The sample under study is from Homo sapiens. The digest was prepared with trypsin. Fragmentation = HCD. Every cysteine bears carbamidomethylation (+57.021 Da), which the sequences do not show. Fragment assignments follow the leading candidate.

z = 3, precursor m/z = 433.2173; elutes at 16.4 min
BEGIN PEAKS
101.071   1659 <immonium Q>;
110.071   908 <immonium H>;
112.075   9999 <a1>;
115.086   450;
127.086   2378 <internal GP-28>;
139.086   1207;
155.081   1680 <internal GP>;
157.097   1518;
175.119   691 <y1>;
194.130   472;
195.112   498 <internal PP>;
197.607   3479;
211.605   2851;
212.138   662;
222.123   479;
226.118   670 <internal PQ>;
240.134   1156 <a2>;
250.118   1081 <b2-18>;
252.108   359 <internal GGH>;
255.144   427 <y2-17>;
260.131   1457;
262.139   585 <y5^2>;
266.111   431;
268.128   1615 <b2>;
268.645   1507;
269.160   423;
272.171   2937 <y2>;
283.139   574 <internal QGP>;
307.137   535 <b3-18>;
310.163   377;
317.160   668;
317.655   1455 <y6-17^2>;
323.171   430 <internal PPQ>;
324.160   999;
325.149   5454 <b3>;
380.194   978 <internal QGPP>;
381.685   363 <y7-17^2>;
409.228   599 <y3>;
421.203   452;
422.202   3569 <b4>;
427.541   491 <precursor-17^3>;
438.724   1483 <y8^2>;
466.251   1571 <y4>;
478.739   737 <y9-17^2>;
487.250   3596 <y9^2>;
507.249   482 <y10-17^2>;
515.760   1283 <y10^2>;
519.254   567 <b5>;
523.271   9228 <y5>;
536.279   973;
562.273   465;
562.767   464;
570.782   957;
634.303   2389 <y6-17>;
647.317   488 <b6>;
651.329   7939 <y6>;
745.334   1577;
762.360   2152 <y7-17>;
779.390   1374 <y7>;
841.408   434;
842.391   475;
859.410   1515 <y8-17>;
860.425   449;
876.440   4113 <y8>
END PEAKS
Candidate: [Acetyl]-PQGPPQQGGHPR, almost certain
Theoretical neutral mass: 1296.6323 Da
Precursor mass error: -1.7 ppm
Intensity explained: 77%
Cleavages seen: 10 of 11
Species: Homo sapiens
Observed mass: 1296.630 Da
Residues the ladder does not order: P1-Q2